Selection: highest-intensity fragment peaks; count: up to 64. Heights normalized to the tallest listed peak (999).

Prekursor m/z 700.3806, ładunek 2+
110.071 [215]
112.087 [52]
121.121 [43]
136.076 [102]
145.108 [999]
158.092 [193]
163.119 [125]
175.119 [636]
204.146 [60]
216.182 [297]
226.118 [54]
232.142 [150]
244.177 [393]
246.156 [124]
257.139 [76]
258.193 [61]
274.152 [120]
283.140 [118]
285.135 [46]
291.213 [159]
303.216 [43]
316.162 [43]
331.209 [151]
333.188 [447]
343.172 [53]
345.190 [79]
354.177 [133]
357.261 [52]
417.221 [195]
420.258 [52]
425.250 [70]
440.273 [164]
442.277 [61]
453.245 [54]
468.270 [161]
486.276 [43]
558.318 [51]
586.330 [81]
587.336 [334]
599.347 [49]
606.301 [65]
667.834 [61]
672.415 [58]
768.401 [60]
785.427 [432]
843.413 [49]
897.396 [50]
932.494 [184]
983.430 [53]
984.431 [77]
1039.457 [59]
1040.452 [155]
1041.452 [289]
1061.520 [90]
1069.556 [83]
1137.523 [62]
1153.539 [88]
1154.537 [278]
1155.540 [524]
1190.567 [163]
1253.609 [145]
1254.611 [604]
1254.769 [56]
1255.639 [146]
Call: (itraq4)-SVHFPGQAVGTR (0.99)
Error: -1.7 ppm
Matched intensity: 43%
From protein: Glutamine--fructose-6-phosphate aminotransferase [isomerizing] 1 (Gfpt1, P47856)
Location: 191-202
Protein's organism: Mus musculus
Stretches of unproven order: P5-V9, G10-T11
Identified fragments: 175.12 y1; 333.19 y3; 785.43 y8; 932.49 y9; 1069.56 y10; 232.14 b1; 331.21 b2; 468.27 b3; 158.09 y1-NH3; 316.16 y3-NH3; 768.40 y8-NH3; 204.15 a1; 303.22 a2; 440.27 a3; 283.14 internal-PGQ; 354.18 internal-PGQA; 453.25 internal-PGQAV; 110.07 immonium H; 112.09 immonium R-NH3; 145.11 whole tag

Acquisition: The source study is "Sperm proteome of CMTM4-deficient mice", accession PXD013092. Species sampled: Mus musculus. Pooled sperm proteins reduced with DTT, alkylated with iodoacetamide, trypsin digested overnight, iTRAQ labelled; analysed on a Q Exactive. Recorded for this sample: material: sperm; itraq mix: Cmtm4 knockout and wild type. Digestion was done with trypsin. MS used: Q Exactive.